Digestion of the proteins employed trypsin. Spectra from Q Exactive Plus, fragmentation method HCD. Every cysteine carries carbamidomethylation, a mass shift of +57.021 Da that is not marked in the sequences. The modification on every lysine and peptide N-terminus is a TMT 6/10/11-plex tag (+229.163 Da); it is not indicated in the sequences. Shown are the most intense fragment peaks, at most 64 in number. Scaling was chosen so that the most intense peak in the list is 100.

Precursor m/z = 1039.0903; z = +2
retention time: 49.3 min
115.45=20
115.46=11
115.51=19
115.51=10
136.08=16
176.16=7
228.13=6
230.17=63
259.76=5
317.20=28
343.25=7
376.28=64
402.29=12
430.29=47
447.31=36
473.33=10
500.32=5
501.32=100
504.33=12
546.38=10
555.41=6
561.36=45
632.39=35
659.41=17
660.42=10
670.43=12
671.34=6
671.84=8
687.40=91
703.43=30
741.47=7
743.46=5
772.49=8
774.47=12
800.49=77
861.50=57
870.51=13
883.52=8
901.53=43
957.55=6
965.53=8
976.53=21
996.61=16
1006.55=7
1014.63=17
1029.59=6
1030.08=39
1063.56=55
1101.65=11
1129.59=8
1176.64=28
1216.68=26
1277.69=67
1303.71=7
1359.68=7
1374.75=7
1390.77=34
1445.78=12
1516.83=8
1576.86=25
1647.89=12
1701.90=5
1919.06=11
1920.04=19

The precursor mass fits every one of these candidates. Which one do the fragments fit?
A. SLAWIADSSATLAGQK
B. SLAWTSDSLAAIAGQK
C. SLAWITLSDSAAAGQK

It's C: SLAWITLSDSAAAGQK. Ion matches (b and y): 16 for A, 14 for B and 28 for C.

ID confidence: 0.99
Ion assignments: 230.17 -> whole tag, 317.20 -> b1, 376.28 -> y1, 402.29 -> a2, 430.29 -> b2, 473.33 -> a3, 501.32 -> b3, 504.33 -> y2, 561.36 -> y3, 632.39 -> y4, 659.41 -> a4, 687.40 -> b4, 703.43 -> y5, 772.49 -> a5, 774.47 -> y6, 800.49 -> b5, 861.50 -> y7, 883.52 -> b6-H2O, 901.53 -> b6, 976.53 -> y8, 996.61 -> b7-H2O, 1014.63 -> b7, 1030.08 -> precursor-H2O^2+, 1063.56 -> y9, 1101.65 -> b8, 1176.64 -> y10, 1216.68 -> b9, 1277.69 -> y11, 1303.71 -> b10, 1374.75 -> b11, 1390.77 -> y12, 1445.78 -> b12, 1516.83 -> b13, 1576.86 -> y13, 1647.89 -> y14, 1701.90 -> b15